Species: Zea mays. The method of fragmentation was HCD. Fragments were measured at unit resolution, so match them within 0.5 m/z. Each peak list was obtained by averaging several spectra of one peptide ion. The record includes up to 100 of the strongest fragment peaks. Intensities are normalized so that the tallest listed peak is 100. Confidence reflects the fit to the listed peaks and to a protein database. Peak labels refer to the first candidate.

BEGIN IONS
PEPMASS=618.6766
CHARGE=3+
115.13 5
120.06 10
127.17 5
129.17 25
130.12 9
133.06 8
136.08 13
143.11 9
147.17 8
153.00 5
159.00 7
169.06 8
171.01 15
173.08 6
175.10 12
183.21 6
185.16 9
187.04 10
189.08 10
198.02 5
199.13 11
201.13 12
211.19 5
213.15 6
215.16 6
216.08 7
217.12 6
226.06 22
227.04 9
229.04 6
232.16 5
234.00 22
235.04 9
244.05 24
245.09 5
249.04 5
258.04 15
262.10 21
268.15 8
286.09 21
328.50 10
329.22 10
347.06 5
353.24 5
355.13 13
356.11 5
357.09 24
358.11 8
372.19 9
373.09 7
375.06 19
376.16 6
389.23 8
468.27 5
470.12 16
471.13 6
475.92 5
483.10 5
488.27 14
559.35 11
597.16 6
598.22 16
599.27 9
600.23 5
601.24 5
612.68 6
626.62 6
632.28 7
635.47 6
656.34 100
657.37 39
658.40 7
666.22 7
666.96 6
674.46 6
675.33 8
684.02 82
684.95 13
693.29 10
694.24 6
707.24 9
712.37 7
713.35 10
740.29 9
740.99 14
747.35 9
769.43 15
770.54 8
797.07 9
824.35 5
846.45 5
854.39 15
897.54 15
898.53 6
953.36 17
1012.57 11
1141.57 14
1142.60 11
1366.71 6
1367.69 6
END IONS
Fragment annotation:
133.06 → a1
175.10 → y1
234.00 → a2
244.05 → b2-H2O
262.10 → b2
347.06 → a3
357.09 → b3-H2O or b6^2+
372.19 → y3-NH3
375.06 → b3
376.16 → b3 M+1
389.23 → y3
488.27 → y4
559.35 → y5
635.47 → y11^2+
656.34 → y6
657.37 → y6 M+1
684.02 → y12^2+ or b12^2+
713.35 → b6
740.29 → y13^2+
769.43 → y7
770.54 → y7 M+1
797.07 → y14^2+
824.35 → b7-H2O
897.54 → y8
898.53 → y8 M+1
1012.57 → y9
1141.57 → y10
1142.60 → y10 M+1
Proposed peptide: C(cam)TILPQEDKIPAVITR
Confidence: 0.99
PTMs: carbamidomethylation on C1